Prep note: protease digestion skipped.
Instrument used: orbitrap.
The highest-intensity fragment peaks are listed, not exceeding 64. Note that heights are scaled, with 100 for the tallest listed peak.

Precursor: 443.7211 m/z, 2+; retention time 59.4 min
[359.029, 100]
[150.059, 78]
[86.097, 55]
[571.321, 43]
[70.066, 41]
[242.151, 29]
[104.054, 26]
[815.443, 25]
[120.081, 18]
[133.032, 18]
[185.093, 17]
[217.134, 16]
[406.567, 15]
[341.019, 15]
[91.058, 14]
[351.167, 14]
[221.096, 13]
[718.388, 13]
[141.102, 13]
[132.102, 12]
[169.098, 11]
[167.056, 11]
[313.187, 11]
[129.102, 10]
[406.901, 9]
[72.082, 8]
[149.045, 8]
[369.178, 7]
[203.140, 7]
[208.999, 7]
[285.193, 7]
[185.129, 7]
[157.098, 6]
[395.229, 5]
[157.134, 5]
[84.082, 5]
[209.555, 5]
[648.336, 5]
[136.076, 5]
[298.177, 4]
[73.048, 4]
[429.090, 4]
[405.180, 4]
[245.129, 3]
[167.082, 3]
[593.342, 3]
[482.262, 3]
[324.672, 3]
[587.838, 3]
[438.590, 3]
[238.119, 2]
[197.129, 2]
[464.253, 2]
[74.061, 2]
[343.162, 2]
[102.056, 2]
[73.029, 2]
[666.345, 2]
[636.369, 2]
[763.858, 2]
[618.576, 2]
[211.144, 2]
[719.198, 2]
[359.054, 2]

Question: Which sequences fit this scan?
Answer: SPLPSPSAM
Certainty: high

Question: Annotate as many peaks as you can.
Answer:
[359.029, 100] [?]
[150.059, 78] [y1+]
[86.097, 55] [imm(L/I)]
[571.321, 43] [?]
[70.066, 41] [imm(P)]
[242.151, 29] [?]
[104.054, 26] [imm(M)]
[815.443, 25] [?]
[120.081, 18] [?]
[133.032, 18] [?]
[185.093, 17] [b2+]
[217.134, 16] [?]
[406.567, 15] [?]
[341.019, 15] [?]
[91.058, 14] [?]
[351.167, 14] [?]
[221.096, 13] [y2+]
[718.388, 13] [?]
[141.102, 13] [?]
[132.102, 12] [?]
[169.098, 11] [?]
[167.056, 11] [?]
[313.187, 11] [?]
[129.102, 10] [?]
[406.901, 9] [?]
[72.082, 8] [?]
[149.045, 8] [?]
[369.178, 7] [internal PSPS]
[203.140, 7] [?]
[208.999, 7] [?]
[285.193, 7] [?]
[185.129, 7] [?]
[157.098, 6] [a2+]
[395.229, 5] [b4+]
[157.134, 5] [?]
[84.082, 5] [?]
[209.555, 5] [?]
[648.336, 5] [b7-H2O+]
[136.076, 5] [?]
[298.177, 4] [b3+]
[73.048, 4] [?]
[429.090, 4] [?]
[405.180, 4] [y4+]
[245.129, 3] [?]
[167.082, 3] [b2-H2O+]
[593.342, 3] [?]
[482.262, 3] [b5+]
[324.672, 3] [?]
[587.838, 3] [?]
[438.590, 3] [?]
[238.119, 2] [?]
[197.129, 2] [?]
[464.253, 2] [b5-H2O+]
[74.061, 2] [?]
[343.162, 2] [internal SPSA]
[102.056, 2] [?]
[73.029, 2] [?]
[666.345, 2] [b7+]
[636.369, 2] [?]
[763.858, 2] [?]
[618.576, 2] [?]
[211.144, 2] [?]
[719.198, 2] [?]
[359.054, 2] [?]

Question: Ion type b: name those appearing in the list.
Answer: b2, b3, b4, b5 and b7.

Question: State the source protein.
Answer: Transcriptional repressor p66-beta (GATAD2B, Q8WXI9), residues 334 to 342.

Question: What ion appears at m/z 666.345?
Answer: m/z 666.345 corresponds to b7+, i.e. the first 7 residues (SPLPSPS), charge 1+.